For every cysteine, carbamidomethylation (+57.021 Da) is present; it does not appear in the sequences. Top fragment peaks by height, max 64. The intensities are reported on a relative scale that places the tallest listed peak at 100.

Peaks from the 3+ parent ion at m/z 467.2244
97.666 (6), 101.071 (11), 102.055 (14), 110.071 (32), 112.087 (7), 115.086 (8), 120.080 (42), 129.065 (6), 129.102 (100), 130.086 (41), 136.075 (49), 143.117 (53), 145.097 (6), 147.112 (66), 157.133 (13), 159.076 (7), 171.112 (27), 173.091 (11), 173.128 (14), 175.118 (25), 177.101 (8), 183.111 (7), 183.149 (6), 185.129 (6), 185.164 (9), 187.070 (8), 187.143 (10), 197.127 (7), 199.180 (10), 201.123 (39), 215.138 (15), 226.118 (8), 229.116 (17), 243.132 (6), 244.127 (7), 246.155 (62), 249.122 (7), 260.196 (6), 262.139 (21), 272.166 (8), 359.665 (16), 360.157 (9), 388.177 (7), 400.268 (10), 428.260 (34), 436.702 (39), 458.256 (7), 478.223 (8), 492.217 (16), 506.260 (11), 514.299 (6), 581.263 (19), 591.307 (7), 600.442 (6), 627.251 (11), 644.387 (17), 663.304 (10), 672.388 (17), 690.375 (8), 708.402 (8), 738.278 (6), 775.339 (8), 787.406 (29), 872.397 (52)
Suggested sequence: VADLEPGHGYN[+0.9840]AR (prob. 0.98)
Mods: deamidation on N11; Molecular formula: C60H90N18O21; Monoisotopic mass: 1398.6528 Da; Backbone bonds with an ion: 7 of 12; Order not fixed by the main ion series: V1-A2, D3-E5, G9-N11
Peaks accounted for: {"175.12": "y1", "246.16": "y2", "581.26": "y5", "359.67": "y6^2", "775.34": "y7", "388.18": "y7^2", "872.40": "y8", "436.70": "y8^2", "171.11": "b2", "492.22": "y9-H2O^2", "143.12": "a2", "627.25": "int(PGHGYN[+0.9840])", "102.06": "imm(E)", "110.07": "imm(H)", "112.09": "imm(R-NH3)", "136.08": "imm(Y)"}

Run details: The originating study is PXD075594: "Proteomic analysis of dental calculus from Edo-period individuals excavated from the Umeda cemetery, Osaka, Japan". Palaeoproteomic analysis of dental calculus from premodern commoners buried in an urban cemetery, used to identify dietary proteins and assess the accessibility of food items. Calculus from each individual was extracted separately, and EDTA and pellet fractions were analysed by LC-MS/MS alongside bone collagen stable isotope analysis. Recorded for this sample: organism: Homo sapiens; material: dental calculus (archaeological). enzyme=trypsin. MS/MS on Q Exactive Plus, fragmentation by HCD.